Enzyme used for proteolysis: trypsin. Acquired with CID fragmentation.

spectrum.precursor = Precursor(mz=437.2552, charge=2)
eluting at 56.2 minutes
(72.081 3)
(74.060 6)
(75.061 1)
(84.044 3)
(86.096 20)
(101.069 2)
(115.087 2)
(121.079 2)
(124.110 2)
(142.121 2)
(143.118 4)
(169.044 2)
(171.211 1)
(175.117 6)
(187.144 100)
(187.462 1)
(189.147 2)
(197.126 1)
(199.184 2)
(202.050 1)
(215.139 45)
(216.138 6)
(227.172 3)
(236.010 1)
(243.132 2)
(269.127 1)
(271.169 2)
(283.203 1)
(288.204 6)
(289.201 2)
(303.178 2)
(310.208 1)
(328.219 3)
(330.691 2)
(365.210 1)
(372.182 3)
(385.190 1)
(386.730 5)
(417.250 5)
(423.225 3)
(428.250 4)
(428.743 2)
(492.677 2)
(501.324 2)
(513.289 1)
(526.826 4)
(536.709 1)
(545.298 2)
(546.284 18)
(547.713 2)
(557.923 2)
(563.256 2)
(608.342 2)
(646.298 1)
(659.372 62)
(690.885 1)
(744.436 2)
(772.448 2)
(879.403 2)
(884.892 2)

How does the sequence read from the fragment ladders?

Neutral mass 872.496 Da (precursor m/z 437.2552, 2+).

From a start of water plus a proton (19.018), the y ions read from the C-terminal end:
y1 175.117: +156.099 = R
y2 288.204: +113.087 = L/I
y3 417.250: +129.046 = E
y4 546.284: +129.034 = E
y5 659.372: +113.088 = L/I
y6 772.448: +113.076 = L/I
Step from the final y ion to the whole peptide (MH+): 101.06 = T

b series, read from the N-terminus, starting from a proton (1.007):
b2 215.139: +214.132 = a gap that could be L/I + T
b3 328.219: +113.080 = L/I

Result: TLLEELR, 872.497 Da (calculated). The masses do not tell L from I, so that choice is not read from the ladders.

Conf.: 0.99
Matched peaks: a1 74.060, E-18 immonium 84.044, L/I immonium 86.096, y1 175.117, a2 187.144, b2-18 197.126, b2 215.139, int(LL) 227.172, int(LE) 243.132, y2 288.204, b3-18 310.208, b3 328.219, y6^2 386.730, y3 417.250, prec-18^2 428.250, prec-17^2 428.743, y4 546.284, y5 659.372, y6 772.448